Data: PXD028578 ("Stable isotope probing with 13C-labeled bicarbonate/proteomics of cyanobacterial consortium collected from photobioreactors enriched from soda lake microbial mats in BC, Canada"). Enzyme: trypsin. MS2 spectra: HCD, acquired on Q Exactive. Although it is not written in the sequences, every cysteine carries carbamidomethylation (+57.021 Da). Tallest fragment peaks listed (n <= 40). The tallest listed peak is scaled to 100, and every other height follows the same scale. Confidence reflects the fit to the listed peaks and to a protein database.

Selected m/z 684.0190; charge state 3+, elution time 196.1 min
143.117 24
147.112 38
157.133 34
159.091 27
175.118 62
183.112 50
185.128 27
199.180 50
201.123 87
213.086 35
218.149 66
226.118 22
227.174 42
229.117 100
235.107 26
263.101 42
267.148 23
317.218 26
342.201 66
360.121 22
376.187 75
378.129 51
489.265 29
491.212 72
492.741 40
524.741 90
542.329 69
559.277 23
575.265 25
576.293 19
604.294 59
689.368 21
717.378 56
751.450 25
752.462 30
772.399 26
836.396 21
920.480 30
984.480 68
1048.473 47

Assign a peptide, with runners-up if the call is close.
LDFDLLIATPDM(+15.99)M(+15.99)PQVAK
Probability correct: 0.90

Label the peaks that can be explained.
ion	m/z
b2	229.117
y9^2	524.741
a2	201.123
b3	376.187
b4	491.212
y5	542.329
y9-CH4SO	984.480
y2	218.149
internal-DLL	342.201
b5	604.294
b6	717.378
internal-DFD	378.129
internal-LL-CO	199.180
y9	1048.473
internal-DF	263.101
internal-LL	227.174
y9-CH4SO^2	492.741
y1	147.112
internal-PD	213.086
internal-IA-CO	157.133
internal-FDLL	489.265
internal-IA	185.128
internal-DF-CO	235.107
y7-CH4SO	772.399
y3	317.218
y10^2	575.265
internal-PDM(+15.99)	360.121
internal-PQ	226.118
y6	689.368
y7	836.396

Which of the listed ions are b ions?
b2, b3, b4, b5 and b6.

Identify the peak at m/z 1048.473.
The peak at m/z 1048.473 is the ion y9, which here means the last 9 residues (PDMMPQVAK), charge 1+.

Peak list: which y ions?
y1, y2, y3, y5, y6, y7, y9 and y10.

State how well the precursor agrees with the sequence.
Calculated m/z 684.0127 implies an error of +9.2 ppm.